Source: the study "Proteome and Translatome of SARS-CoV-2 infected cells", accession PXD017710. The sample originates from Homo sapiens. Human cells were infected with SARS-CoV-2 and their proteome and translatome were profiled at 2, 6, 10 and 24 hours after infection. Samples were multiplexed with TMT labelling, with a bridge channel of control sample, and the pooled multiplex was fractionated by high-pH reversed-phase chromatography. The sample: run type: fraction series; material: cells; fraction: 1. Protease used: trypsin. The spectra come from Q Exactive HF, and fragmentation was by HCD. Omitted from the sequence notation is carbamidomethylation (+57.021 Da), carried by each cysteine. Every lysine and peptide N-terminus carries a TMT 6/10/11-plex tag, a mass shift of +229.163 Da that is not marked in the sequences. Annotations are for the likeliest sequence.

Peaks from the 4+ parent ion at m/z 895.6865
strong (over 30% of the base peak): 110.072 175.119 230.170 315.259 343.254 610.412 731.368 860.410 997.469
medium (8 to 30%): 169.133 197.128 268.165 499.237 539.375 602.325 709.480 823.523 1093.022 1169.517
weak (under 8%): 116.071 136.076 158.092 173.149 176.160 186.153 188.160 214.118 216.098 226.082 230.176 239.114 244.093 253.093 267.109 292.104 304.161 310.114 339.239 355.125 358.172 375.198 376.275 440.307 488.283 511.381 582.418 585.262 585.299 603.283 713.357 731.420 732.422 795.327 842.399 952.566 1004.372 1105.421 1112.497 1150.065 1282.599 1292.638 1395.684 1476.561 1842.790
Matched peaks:
y1 175.12
y2 304.16
y3 375.20
y4 488.28
y5 602.33
y6 731.37
y7 860.41
y8 997.47
y8++ 499.24
y9 1112.50
y10 1169.52
y10++ 585.26
y11 1282.60
y12 1395.68
b1 343.25
b2 440.31
b3 539.38
b4 610.41
b5 709.48
b6 823.52
b7 952.57
b18++ 1093.02
y1-NH3 158.09
y3-NH3 358.17
y5-NH3 585.30
y6-H2O 713.36
y7-H2O 842.40
a1 315.26
a3 511.38
a4 582.42
PV-CO internal 169.13
PV internal 197.13
VN internal 214.12
NE-CO internal 216.10
NE-H2O internal 226.08
HE-CO internal 239.11
NE internal 244.09
DH internal 253.09
HE internal 267.11
PVA internal 268.17
GDH internal 310.11
imm(H) 110.07
intact tag 230.17
Peptide matches:
#1 LPVAVNEQTGNGERDEMDLLGDHEENLAER (confidence 99%)
Error: +1.6 ppm
Intensity explained: 89%
Bonds covered: 19 of 29
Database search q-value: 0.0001